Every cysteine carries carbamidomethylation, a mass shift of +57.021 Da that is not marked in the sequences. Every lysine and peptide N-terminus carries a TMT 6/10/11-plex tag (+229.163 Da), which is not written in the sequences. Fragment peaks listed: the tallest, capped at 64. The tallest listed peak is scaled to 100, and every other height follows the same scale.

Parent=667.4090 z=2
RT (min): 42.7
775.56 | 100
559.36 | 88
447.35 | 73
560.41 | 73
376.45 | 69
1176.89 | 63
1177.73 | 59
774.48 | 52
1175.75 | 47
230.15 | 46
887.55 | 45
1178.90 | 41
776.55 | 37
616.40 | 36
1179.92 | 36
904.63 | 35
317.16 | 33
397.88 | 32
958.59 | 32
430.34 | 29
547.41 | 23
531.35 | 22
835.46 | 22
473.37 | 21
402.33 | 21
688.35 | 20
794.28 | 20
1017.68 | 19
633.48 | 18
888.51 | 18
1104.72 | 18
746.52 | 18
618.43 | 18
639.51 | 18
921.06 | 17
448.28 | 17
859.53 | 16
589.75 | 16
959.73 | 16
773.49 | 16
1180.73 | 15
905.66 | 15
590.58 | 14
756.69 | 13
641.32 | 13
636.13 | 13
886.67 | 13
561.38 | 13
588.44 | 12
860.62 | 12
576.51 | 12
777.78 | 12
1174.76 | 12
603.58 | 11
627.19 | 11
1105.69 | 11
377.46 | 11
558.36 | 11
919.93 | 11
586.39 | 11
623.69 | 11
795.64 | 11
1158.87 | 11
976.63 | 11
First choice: SLESQIAK [99%]
Theoretical neutral mass: 1332.8019 Da; Precursor mass error: +1.2 ppm; Bond coverage: 7 of 7; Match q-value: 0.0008; Precursor neutral mass: 1332.803 Da; Order not fixed by the main ion series: none
Marked peaks: 376.45 y1 | 447.35 y2 | 688.35 y4 | 775.56 y5 | 904.63 y6 | 1017.68 y7 | 317.16 b1 | 430.34 b2 | 559.36 b3 | 774.48 b5 | 887.55 b6 | 958.59 b7 | 402.33 a2 | 531.35 a3 | 618.43 a4 | 859.53 a6 | 377.46 y1 isotope | 448.28 y2 isotope | 776.55 y5 isotope | 888.51 b6 isotope | 905.66 y6 isotope | 959.73 b7 isotope

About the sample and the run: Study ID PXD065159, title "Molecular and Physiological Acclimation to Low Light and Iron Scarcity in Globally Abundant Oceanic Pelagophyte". Organism: Pelagomonas calceolata. Proteins were digested with trypsin. MS2 spectra: CID, acquired on LTQ Orbitrap Velos. The fragment scans are low resolution (about ±0.5 m/z).